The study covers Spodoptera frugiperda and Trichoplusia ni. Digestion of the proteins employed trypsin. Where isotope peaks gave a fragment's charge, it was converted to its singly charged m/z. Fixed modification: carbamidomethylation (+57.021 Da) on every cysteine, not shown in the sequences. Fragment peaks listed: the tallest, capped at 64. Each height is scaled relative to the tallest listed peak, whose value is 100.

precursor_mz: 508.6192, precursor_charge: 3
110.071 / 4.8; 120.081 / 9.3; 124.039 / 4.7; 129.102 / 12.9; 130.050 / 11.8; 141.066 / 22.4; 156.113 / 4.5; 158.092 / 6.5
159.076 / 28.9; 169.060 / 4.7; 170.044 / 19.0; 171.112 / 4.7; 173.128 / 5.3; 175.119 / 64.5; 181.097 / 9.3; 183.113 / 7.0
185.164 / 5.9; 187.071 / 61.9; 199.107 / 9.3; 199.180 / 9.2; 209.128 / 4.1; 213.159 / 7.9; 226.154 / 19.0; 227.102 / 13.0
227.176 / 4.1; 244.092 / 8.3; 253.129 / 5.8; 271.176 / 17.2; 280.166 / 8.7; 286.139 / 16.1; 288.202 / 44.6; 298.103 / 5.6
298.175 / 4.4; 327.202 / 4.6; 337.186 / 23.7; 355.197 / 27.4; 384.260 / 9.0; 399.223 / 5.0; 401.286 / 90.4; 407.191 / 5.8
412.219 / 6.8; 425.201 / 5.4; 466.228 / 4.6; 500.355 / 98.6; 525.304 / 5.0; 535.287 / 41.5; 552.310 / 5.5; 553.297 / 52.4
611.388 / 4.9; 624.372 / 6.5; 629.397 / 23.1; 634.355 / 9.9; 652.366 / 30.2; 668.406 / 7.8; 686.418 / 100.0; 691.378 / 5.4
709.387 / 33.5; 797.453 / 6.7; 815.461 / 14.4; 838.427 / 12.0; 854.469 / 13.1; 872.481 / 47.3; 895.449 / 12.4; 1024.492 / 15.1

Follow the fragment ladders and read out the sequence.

In neutral form, the 3+ precursor at m/z 508.6192 has a mass of 1522.836 Da.

Starting from water plus a proton (19.018), the y series reads from the C-terminus:
y1 175.119: +156.101 = R
y2 288.202: +113.083 = L/I
y3 401.286: +113.084 = L/I
y4 500.355: +99.069 = V
y5 629.397: +129.042 = E
y6 686.418: +57.021 = G
y7 815.461: +129.043 = E
y8 872.481: +57.020 = G
From the end of the y ladder to the whole peptide (MH+): 651.36 = a gap of unknown composition

From the N-terminus, the b series, with one proton (1.007) as its origin:
b2 226.154: +225.147 = perhaps K + P (order unknown)
b3 355.197: +129.043 = E
b5 553.297: +198.100 = perhaps P + T (order unknown)
b6 652.366: +99.069 = V
b7 709.387: +57.021 = G
b8 838.427: +129.040 = E
b9 895.449: +57.022 = G
b10 1024.492: +129.043 = E

These steps get as far as <gap 225.147>E<gap 198.100>VGEGEVLLR, leaving the gaps open. Each L may be isoleucine.

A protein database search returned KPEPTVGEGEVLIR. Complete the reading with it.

225.147 Da is KP, whose residues add up to 225.148.
198.100 Da is PT, whose residues add up to 198.100.
Whole peptide: calculated 1522.836 Da, measured 1522.836.

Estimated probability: 99%
Annotation: 686.42 y6, 500.36 y4, 401.29 y3, 175.12 y1, 187.07 int. GE, 553.30 b5, 872.48 y8, 288.20 y2, 535.29 b5-H2O, 709.39 b7, 652.37 b6, 159.08 int. GE-CO, 355.20 b3, 337.19 b3-H2O, 629.40 y5, 226.15 b2, 271.18 y2-NH3, 286.14 int. VGE, 1024.49 b10, 815.46 y7, 854.47 y8-H2O, 227.10 int. PE, 895.45 b9, 838.43 b8, 634.36 b6-H2O, 181.10 int. PT-H2O, 199.11 int. PT, 199.18 int. LI-CO, 384.26 y3-NH3, 280.17 int. PTV-H2O, 244.09 int. GEG, 213.16 int. VL, 668.41 y6-H2O, 797.45 y7-H2O, 158.09 y1-NH3, 624.37 a6, 185.16 int. VL-CO, 425.20 int. PEPT, 691.38 b7-H2O, 399.22 int. GEVL, 525.30 a5, 611.39 y5-H2O, 169.06 int. GE-H2O, 171.11 int. PT-CO, 327.20 a3, 298.18 int. PTV, 227.18 int. LI, 209.13 b2-NH3